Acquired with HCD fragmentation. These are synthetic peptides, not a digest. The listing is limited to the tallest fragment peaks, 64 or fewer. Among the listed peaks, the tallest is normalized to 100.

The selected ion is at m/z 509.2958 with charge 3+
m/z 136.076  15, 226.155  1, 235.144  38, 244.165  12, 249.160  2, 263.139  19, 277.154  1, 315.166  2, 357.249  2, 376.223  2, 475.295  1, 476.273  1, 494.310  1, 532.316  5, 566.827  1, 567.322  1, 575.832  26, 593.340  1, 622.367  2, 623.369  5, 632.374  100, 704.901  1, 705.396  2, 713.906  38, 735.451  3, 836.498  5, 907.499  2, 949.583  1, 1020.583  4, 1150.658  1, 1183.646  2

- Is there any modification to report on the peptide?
  No modification to report.

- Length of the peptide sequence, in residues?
  Number of residues: 13.

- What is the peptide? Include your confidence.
    VYLSNLTLQHIPK, probability 0.99

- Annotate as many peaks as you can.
  244.17 [y2]; 357.25 [y3]; 494.31 [y4]; 622.37 [y5]; 735.45 [y6]; 836.50 [y7]; 949.58 [y8]; 475.30 [y8++]; 532.32 [y9++]; 1150.66 [y10]; 575.83 [y10++]; 632.37 [y11++]; 713.91 [y12++]; 476.27 [y12+++]; 263.14 [b2]; 376.22 [b3]; 226.16 [y2-H2O]; 566.83 [y10-H2O++]; 567.32 [y10-NH3++]; 623.37 [y11-H2O++]; 704.90 [y12-H2O++]; 705.40 [y12-NH3++]; 235.14 [a2]; 249.16 [int YL-CO]; 277.15 [int YL]; 315.17 [int LSN]; 136.08 [imm. Y]